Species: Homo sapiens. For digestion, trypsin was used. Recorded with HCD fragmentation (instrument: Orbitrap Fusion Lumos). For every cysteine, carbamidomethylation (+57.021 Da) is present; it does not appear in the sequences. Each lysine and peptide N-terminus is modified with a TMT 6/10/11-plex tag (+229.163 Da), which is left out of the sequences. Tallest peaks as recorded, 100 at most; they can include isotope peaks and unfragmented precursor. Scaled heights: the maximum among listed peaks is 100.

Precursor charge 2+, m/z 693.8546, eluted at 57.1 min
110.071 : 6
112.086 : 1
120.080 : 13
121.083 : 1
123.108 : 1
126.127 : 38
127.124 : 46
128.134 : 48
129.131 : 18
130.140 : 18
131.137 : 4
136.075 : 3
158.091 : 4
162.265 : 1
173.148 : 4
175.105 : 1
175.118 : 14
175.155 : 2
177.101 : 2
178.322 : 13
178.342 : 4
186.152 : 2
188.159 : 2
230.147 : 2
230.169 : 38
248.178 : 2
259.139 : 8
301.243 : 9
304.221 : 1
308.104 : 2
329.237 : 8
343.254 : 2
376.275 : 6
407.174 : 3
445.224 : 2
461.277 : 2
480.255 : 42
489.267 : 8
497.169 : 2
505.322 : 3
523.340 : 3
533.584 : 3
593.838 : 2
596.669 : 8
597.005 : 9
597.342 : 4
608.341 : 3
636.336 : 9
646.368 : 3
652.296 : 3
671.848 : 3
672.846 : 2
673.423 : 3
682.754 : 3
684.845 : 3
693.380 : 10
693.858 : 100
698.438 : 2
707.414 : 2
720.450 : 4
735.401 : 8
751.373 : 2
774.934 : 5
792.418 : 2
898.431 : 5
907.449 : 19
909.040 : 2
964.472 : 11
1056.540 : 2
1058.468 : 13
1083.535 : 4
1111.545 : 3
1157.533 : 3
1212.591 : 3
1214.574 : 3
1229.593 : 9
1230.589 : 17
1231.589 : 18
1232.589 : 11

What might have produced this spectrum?
VCFVGDGFTR - very high

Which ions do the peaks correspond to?
y1 at 175.118 | y4 at 480.255 | y6 at 652.296 | y7 at 751.373 | y8 at 898.431 | y9 at 1058.468 | b1 at 329.237 | b2 at 489.267 | b3 at 636.336 | b4 at 735.401 | b5 at 792.418 | b6 at 907.449 | b7 at 964.472 | b8 at 1111.545 | b9 at 1212.591 | y1-NH3 at 158.091 | y2-NH3 at 259.139 | a1 at 301.243 | a2 at 461.277 | a3 at 608.341 | precursor-H2O^2+ at 684.845 | internal CF at 308.104 | internal CFV at 407.174 | R-NH3 immonium at 112.086 | F immonium at 120.080 | tag ion at 230.169 | reporter at 126.127 | reporter at 127.124 | reporter at 128.134 | reporter at 129.131 | reporter at 130.140 | reporter at 131.137 | F immonium M+1 at 121.083

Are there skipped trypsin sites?
The peptide contains none.

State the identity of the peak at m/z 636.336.
m/z 636.336: b3, the first 3 residues (VCF), charge 1+.

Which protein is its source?
Ribosome biogenesis protein NSA2 homolog (NSA2, O95478), residues 153 to 162.